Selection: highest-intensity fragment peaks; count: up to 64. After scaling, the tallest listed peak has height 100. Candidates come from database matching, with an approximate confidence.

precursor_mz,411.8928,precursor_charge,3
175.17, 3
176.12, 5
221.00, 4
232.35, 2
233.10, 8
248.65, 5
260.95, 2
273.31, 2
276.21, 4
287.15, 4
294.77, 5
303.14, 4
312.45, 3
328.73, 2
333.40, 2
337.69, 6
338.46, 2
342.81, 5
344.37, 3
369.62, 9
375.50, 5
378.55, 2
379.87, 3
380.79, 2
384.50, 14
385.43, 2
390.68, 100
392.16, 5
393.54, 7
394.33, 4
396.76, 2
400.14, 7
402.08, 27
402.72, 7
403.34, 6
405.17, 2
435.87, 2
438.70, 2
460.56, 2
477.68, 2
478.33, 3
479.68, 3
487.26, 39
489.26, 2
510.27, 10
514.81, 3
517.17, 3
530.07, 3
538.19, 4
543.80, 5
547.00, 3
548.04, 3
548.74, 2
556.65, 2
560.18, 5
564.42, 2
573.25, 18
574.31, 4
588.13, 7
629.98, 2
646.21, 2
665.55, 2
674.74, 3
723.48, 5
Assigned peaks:
175.17  y1
233.10  a2
303.14  y2
487.26  y9 2+
Peptide: M(+15.99)ITNAVAVDKR, 0.99
PTMs: oxidation on M1
Chemical formula: C51H92N16O17S
Mass error: +1.5 ppm
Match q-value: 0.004
Protein match: PTS system mannose-specific IIB component (C8U37_10885, A0A2T5IL17)
Residues: 117-127
Species: Trichococcus patagoniensis
Measured neutral mass: 1232.657 Da
Order not shown by the fragments: M1-I2, T3-D9

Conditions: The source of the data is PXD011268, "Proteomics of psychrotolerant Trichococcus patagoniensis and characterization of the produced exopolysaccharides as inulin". organism=Trichococcus patagoniensis. Sample conditions: strain: DSM 18806T; material: cells; treatment: growth at 30 °C; extract: French press lysate, in-gel tryptic digest; fraction: gel slice d. Enzyme: trypsin. Fragmentation by CID; spectra measured on LTQ Orbitrap. Expect fragment mass errors of up to 0.5 m/z.